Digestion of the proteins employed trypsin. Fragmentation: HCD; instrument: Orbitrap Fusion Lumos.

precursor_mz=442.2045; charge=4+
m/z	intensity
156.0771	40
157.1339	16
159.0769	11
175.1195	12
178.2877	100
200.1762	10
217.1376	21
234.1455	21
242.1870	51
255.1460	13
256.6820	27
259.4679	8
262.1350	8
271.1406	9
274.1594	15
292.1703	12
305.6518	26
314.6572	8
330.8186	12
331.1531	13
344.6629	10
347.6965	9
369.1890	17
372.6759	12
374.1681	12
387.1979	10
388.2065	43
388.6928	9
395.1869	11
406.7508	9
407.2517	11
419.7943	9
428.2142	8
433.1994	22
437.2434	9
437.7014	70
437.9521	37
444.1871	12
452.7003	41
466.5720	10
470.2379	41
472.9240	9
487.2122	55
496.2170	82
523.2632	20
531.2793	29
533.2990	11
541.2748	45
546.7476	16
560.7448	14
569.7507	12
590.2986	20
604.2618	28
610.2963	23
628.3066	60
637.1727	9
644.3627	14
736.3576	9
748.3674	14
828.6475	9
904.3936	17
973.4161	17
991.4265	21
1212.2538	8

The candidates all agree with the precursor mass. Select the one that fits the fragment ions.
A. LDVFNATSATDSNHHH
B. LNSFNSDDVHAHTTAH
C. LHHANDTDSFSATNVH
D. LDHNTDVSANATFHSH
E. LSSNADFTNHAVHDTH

Which one? C, LHHANDTDSFSATNVH.

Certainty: high, 99%
Annotation: 156.08 [y1], 159.08 [internal SA], 255.15 [y2], 262.14 [y5-H2O++], 271.14 [y5++], 305.65 [y6-H2O++], 314.66 [y6++], 344.66 [b6++], 369.19 [y3], 374.17 [internal SATN], 388.21 [b3], 395.19 [b7++], 437.70 [precursor-H2O++++], 437.95 [precursor-NH3++++], 444.19 [b8-NH3++], 452.70 [b8++], 470.24 [y4], 487.21 [b9-H2O++], 496.22 [b9++], 523.26 [y5-H2O], 541.27 [y5], 560.74 [b10-H2O++], 569.75 [b10++], 604.26 [b11-H2O++], 610.30 [y6-H2O], 628.31 [y6], 904.39 [b8], 973.42 [b9-H2O], 991.43 [b9]